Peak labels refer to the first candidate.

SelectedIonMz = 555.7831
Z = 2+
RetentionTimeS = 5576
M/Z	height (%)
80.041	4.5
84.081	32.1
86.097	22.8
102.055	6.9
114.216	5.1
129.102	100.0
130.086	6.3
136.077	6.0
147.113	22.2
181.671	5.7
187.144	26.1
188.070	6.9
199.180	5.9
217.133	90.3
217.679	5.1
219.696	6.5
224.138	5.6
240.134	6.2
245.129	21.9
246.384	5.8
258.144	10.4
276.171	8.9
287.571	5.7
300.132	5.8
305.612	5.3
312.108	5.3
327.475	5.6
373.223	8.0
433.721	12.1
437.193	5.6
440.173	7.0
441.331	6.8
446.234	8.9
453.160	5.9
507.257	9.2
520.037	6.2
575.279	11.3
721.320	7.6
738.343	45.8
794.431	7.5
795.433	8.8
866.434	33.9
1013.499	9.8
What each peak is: 84.08: Imm-K-NH3, 102.06: Imm-E, 129.10: y1-H2O+, 130.09: y1-NH3+, 136.08: Imm-Y, 147.11: y1+, 217.13: a2+, 245.13: b2+, 258.14: y2-NH3+, 276.17: internal FK, 300.13: internal GNQ, 373.22: b3+, 433.72: y7++, 446.23: y4+, 507.26: y8++, 575.28: y5+, 721.32: y6-NH3+, 738.34: y6+, 866.43: y7+, 1013.50: y8+
Best hit: PFKYEGNQK, probability 0.99
Modified residues: none; Elemental formula: C51H75N13O15; Calculated mass: 1109.5506 Da; Precursor mass error: +1.0 ppm; Share of listed intensity explained: 72%; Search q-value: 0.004; From protein: Cell division protein FtsZ (ftsZ, P56097); Location: 152-160; Organism: Helicobacter pylori; Observed mass: 1109.552 Da; Order not fixed by the main ion series: G6-Q8

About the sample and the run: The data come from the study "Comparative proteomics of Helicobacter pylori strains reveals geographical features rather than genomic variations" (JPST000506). Sample details: organism: Helicobacter pylori. The protease used was trypsin.